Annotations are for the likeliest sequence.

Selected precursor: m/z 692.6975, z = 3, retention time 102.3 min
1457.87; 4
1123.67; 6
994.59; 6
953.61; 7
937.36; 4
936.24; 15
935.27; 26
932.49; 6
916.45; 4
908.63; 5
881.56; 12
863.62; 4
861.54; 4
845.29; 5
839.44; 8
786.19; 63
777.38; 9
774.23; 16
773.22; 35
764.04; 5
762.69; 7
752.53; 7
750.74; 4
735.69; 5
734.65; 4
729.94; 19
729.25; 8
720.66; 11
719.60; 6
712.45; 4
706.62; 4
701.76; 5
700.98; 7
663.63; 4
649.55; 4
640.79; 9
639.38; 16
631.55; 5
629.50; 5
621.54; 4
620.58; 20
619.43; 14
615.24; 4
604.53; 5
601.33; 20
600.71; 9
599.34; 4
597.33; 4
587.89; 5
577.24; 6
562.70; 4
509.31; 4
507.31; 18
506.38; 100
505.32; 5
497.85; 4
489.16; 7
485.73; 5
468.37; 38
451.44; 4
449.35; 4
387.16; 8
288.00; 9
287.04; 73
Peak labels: 506.38 (y4) | 619.43 (y5 +L) | 839.44 (y7 +YG) | 953.61 (y8 +N) | 719.60 (y12²⁺) | 639.38 (b6) | 752.53 (b7 +I) | 881.56 (b8 +E) | 994.59 (b9 +L) | 497.85 (b9²⁺) | 1123.67 (b10 +E) | 700.98 (b12²⁺ +NY) | 1457.87 (b13 +G) | 786.19 (b14²⁺ +L) | 601.33 (y5-H2O) | 863.62 (b8-H2O) | 720.66 (b13-H2O²⁺) | 777.38 (b14-H2O²⁺ or b14-NH3²⁺) | 507.31 (y4 13C)
Candidates:
  EAPK[Carbamyl]AVIELENYGLPFSR, probability 60%
  [Carbamyl]-EAPKAVIELENYGLPFSR, probability 25%
Precursor neutral mass: 2075.071 Da

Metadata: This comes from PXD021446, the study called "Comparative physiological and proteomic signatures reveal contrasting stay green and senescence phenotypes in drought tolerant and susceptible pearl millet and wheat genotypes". The study's record names Triticum aestivum and [Pennisetum] glaucum subsp. monodii. Conditions of this sample: extract: total protein, SDS-PAGE pre-fractionated, in-gel tryptic digest. The digestion used trypsin. Spectra were recorded on LTQ Orbitrap Elite using CID fragmentation. Fragment m/z values are accurate only to about 0.5.